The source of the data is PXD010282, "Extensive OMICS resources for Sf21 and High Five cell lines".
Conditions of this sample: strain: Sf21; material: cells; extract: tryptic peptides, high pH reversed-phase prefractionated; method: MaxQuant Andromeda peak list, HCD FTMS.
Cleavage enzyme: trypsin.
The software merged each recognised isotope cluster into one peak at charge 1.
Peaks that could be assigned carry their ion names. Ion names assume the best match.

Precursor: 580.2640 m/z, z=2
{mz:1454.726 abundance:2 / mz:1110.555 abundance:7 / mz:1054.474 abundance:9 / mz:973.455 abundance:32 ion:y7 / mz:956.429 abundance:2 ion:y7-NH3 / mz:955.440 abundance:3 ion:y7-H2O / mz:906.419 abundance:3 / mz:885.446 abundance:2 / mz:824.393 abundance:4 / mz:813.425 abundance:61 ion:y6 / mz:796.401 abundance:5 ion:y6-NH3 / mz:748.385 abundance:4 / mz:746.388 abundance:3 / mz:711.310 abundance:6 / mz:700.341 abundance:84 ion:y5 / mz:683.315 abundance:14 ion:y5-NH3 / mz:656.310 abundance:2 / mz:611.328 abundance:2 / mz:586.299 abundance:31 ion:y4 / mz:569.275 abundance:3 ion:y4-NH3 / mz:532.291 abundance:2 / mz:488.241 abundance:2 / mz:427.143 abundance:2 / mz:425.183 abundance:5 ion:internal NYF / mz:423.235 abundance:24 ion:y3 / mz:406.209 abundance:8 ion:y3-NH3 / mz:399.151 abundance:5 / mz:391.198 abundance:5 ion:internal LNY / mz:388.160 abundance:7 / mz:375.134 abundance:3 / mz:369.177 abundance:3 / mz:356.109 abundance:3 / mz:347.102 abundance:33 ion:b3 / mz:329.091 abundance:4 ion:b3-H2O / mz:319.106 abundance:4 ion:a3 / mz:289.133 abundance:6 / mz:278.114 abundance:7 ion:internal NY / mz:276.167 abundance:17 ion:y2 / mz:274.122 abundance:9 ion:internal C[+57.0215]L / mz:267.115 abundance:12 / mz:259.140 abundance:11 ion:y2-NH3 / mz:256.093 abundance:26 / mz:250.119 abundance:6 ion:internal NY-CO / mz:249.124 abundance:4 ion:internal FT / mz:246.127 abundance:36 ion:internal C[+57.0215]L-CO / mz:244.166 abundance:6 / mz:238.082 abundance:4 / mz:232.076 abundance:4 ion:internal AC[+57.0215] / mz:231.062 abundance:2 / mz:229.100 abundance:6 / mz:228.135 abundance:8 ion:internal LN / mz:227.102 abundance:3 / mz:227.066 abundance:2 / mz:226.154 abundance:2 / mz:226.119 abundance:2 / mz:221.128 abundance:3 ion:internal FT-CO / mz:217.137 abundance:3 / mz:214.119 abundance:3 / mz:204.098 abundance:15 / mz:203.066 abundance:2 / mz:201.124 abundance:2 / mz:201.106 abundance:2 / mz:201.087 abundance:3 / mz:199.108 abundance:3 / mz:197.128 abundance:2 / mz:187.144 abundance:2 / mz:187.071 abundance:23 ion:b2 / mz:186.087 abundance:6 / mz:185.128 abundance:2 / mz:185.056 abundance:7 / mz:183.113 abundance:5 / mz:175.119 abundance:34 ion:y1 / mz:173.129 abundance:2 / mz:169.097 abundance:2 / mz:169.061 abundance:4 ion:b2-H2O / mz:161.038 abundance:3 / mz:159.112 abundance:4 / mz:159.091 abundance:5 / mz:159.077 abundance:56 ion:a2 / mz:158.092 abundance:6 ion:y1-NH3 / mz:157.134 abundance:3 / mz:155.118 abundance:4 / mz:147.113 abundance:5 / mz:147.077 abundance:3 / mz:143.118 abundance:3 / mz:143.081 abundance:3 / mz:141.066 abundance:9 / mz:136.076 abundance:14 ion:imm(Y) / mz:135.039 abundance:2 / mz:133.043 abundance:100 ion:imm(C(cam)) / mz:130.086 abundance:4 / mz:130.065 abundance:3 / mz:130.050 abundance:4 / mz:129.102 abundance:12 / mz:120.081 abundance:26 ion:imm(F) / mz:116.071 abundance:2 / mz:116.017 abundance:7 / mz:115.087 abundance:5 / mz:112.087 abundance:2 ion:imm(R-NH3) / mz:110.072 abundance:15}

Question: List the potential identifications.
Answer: {"DAC[+57.0215]LNYFTR": "confident, 99%"}

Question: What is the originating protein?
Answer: SFRICE_025321 (SFRICE_025321, A0A2H1W526, Spodoptera frugiperda), residues 25 to 33; number of other genes with the same peptide: 2.

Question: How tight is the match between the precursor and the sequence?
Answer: From the calculated m/z, 580.2637, an error of +0.6 ppm follows.

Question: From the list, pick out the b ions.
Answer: b2 and b3.

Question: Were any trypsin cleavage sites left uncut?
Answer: Zero.